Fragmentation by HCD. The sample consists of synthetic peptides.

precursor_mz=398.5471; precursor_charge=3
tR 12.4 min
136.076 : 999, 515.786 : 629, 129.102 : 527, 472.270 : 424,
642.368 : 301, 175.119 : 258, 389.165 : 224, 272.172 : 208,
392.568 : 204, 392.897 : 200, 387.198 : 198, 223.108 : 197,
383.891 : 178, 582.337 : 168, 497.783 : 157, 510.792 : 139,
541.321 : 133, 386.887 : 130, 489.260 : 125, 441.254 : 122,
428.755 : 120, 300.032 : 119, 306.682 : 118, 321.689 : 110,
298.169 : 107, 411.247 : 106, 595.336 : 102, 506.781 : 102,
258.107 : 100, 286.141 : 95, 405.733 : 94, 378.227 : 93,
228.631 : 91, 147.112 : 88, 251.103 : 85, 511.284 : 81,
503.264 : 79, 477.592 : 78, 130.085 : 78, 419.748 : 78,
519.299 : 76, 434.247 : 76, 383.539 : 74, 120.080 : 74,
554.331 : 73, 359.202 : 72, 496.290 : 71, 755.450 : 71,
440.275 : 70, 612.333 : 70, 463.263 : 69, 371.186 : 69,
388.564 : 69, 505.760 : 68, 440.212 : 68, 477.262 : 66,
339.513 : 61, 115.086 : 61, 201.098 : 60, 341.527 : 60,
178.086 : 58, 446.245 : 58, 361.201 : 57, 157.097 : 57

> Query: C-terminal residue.
Arginine (R)

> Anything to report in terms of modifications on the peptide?
Nope.

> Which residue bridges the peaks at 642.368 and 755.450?
The gap is 113.082, which matches leucine or isoleucine (L/I), residue mass 113.084.

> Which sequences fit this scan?
1. YSSTLTTHKR, firm

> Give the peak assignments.
Y immonium	136.08
y1	175.12
a2	223.11
b2	251.10
y5²⁺	321.69
y6²⁺	378.23
y7-H2O²⁺	419.75
y7²⁺	428.76
y3	440.28
y8-H2O²⁺	463.26
y8²⁺	472.27
y9-H2O²⁺	506.78
y9²⁺	515.79
y4	541.32
y5	642.37
y6	755.45